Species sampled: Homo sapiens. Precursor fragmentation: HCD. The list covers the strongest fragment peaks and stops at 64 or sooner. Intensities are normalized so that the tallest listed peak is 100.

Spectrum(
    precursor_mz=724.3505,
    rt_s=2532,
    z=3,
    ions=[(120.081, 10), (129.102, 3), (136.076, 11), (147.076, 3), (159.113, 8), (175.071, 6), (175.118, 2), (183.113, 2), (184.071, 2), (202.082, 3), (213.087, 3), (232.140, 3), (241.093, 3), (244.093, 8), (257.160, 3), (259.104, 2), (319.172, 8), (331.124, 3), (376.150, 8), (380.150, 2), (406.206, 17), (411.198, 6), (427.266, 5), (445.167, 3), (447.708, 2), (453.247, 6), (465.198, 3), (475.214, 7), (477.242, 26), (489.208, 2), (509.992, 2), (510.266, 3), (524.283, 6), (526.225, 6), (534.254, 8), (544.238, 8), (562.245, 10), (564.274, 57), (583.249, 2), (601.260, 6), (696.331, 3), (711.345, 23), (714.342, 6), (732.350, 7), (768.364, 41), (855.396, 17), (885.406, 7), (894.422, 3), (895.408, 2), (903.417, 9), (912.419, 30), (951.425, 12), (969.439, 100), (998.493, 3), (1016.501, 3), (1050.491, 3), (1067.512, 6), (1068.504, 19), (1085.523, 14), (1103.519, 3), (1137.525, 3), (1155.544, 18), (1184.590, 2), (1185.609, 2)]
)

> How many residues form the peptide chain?
26 residues long.

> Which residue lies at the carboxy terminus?
Arginine, i.e. R.

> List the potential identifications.
1) SSSSGGVGLGGGLSVGGSGFSASSGR - 99%

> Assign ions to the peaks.
mz,ion
969.439,y11
564.274,y6
768.364,y8
912.419,y10
477.242,y5
711.345,y7
1068.504,y12
1155.544,y13
406.206,y4
855.396,y9
1085.523,b14-H2O
951.425,y11-H2O
562.245,b7
120.081,Imm-F
903.417,b12
319.172,y3
534.254,a7
244.093,b3-H2O
544.238,b7-H2O
732.350,b9
885.406,b12-H2O
714.342,b9-H2O
175.071,b2
601.260,b8-H2O
1103.519,b14
1016.501,b13
232.140,y2
147.076,a2
331.124,b4-H2O
998.493,b13-H2O
1137.525,y13-H2O
202.082,internal SGG
1050.491,y12-H2O
445.167,b6-H2O
175.118,y1
259.104,internal GGSG
184.071,internal SGG-H2O
1184.590,b15-H2O
447.708,y10-H2O^2

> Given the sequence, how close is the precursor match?
Calc. m/z 724.3490, error +2.1 ppm.

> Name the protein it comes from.
Keratin, type II cytoskeletal 5 (KRT5, P13647), residues 534 to 559.

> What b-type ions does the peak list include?
b2, b7, b9, b12, b13 and b14.